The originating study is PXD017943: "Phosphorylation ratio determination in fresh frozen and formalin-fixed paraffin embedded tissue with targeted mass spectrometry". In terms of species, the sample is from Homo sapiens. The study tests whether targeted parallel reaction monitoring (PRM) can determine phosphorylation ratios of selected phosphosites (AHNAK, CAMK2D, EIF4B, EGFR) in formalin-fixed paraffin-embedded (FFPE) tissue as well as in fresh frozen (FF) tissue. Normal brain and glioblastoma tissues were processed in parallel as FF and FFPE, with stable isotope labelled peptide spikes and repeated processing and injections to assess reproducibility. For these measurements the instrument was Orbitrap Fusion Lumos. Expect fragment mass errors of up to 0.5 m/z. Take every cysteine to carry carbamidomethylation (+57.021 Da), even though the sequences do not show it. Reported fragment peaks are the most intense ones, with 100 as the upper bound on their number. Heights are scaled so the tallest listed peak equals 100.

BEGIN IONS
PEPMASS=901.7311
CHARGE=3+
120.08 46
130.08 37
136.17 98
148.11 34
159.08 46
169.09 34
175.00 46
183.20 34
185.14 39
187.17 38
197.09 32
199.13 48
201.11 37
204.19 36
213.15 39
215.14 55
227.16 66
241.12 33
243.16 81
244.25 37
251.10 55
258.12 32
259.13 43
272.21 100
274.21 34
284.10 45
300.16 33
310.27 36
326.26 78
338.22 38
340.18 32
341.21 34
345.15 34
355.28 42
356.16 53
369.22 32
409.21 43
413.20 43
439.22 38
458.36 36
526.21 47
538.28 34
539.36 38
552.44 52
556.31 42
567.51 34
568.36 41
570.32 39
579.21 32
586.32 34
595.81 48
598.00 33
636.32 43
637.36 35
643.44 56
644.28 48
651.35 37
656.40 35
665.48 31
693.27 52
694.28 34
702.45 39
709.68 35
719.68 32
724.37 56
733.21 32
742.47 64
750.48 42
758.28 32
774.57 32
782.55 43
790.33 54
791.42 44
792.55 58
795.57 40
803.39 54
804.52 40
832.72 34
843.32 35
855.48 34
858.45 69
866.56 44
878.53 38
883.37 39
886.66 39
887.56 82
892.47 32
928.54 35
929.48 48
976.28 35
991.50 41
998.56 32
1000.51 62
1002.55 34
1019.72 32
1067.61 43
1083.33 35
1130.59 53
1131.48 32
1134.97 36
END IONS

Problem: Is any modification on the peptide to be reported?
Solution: Yes, it carries phosphorylation on S22.

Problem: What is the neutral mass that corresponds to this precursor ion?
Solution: Mass (neutral) 2702.171 Da, computed as (m/z − 1.00728) × 3.

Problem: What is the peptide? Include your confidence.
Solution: ELLLTLDDSFNDVGSDNSNQSS(+79.97)PR, probability 98%

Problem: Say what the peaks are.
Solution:
ion	m/z
y2	272.21
b2	243.16
b9	1000.51
a2	215.14
b3	356.16
y4	526.21
imm. F	120.08
y1	175.00
y19 2+	1067.61
y5-H3PO4	556.31
b5	570.32
y3	439.22
y7	855.48
y3-H3PO4	341.21

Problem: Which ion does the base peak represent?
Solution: The peak at m/z 272.21 belongs to y2, i.e. the last 2 residues (PR), charge 1+.

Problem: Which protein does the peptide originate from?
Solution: E3 ubiquitin-protein ligase TRIM36 (TRIM36, Q9NQ86), residues 59 to 82.